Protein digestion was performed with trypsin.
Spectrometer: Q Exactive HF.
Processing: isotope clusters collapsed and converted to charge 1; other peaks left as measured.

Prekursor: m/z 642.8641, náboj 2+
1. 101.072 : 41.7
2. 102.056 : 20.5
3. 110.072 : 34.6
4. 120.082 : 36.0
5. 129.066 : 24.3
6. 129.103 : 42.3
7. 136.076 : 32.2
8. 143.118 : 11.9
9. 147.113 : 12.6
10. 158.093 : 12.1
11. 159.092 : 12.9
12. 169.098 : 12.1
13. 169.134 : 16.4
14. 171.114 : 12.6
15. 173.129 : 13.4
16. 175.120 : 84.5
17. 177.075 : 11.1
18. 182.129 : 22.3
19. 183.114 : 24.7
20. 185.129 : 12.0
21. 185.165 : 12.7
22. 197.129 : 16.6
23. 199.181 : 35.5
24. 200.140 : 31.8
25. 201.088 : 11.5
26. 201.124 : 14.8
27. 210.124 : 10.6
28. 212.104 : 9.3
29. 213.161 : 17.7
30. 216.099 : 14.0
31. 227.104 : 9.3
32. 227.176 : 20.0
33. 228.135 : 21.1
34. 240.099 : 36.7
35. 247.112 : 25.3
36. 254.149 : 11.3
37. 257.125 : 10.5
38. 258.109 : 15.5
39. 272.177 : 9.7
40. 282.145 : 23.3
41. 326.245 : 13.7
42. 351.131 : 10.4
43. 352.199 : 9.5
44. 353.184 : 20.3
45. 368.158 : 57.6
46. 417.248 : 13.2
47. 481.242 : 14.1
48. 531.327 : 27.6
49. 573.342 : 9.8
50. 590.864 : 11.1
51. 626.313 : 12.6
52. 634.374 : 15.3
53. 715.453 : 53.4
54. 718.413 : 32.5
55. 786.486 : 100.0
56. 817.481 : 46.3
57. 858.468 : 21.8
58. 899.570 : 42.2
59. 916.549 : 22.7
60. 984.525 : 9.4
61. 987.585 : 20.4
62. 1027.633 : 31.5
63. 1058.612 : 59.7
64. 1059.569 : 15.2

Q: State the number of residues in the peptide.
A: 12 residues in total.

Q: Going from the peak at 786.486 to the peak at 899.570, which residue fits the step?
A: The spacing comes out at 113.084. That corresponds to leucine or isoleucine (L/I), residue mass 113.084.

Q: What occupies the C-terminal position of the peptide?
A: R (arginine).

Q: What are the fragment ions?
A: 175.120 is y1+ +R; 531.327 is y5+; 715.453 is y7+ +AL; 786.486 is y8+ +A; 899.570 is y9+ +L; 1027.633 is y10+ +Q; 258.109 is b2+ +EQ; 158.093 is y1-NH3+; 240.099 is b2-H2O+; 368.158 is b3-H2O+; 481.242 is b4-H2O+; 102.056 is a1+; 101.072 is Q immonium

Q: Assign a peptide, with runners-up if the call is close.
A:
  EQQLAALSAVVR | 0.99

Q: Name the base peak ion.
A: At m/z 786.486: y8+, corresponding to the last 8 residues (AALSAVVR), charge 1+.

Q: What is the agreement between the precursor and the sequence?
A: By calculation the m/z is 642.8672, which means an error of -4.7 ppm.

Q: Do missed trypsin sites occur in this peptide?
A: The peptide contains none.